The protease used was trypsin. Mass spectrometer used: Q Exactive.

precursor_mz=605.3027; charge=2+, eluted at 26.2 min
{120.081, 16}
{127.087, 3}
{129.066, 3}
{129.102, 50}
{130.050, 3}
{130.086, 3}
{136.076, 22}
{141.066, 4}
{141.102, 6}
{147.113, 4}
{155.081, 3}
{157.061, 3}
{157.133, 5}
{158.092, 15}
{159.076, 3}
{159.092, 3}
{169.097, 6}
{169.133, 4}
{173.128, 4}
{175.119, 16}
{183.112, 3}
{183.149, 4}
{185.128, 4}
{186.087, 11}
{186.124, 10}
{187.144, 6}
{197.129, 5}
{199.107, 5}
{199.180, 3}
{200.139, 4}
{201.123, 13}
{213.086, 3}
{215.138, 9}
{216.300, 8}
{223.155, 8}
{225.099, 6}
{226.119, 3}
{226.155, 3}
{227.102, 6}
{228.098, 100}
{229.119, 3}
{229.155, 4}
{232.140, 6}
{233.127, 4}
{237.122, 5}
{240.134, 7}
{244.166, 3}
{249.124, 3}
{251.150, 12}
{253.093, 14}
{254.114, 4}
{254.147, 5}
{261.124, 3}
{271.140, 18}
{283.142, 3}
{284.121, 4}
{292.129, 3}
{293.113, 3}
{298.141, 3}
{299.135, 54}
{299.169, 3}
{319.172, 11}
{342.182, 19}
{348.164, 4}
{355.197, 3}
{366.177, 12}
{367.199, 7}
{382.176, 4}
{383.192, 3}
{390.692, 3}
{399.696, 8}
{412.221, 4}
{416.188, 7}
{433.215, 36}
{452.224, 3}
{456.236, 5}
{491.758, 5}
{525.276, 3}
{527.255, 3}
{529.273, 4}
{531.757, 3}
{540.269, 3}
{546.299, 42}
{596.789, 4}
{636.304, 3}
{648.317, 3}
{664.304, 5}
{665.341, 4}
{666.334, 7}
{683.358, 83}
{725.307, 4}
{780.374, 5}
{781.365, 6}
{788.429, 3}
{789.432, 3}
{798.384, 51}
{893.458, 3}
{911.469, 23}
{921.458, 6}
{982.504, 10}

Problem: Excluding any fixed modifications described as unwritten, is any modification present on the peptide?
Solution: The answer is yes: acetylation on the N-terminus.

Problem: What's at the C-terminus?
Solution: It is arginine (R).

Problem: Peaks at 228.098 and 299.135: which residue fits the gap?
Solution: The spacing of 71.037 matches alanine (A), whose residue mass is 71.037.

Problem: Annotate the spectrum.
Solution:
y(1) 175.119
y(2) 232.140
y(3) 319.172
y(4) 433.215
y(5) 546.299
y(6) 683.358
y(6)++ 342.182
y(7) 798.384
y(7)++ 399.696
y(8) 911.469
y(8)++ 456.236
y(9) 982.504
y(9)++ 491.758
b(2) 228.098
b(3) 299.135
b(4) 412.221
b(6) 664.304
y(1)-NH3 158.092
y(4)-NH3 416.188
y(5)-NH3 529.273
y(6)-H2O 665.341
y(6)-NH3 666.334
y(7)-H2O 780.374
y(7)-NH3 781.365
y(7)-H2O++ 390.692
y(8)-H2O 893.458
y(10)-NH3++ 540.269
a(3) 271.140
p-NH3++ 596.789
int. AL-CO 157.133
int. AL 185.128
int. NA 186.087
int. LD-CO 201.123
int. HL-CO 223.155
int. DH-CO 225.099
int. LD 229.119
int. HL 251.150
int. DH 253.093
int. NAL 299.169
int. LDH 366.177
int. HLNS 452.224

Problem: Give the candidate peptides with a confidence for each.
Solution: [Acetyl]-ANALDHLNSGR
Confidence in the match: 99%

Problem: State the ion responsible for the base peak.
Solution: m/z: 228.098 | Ion: b(2) | Description: the first 2 residues (AN), charge 1+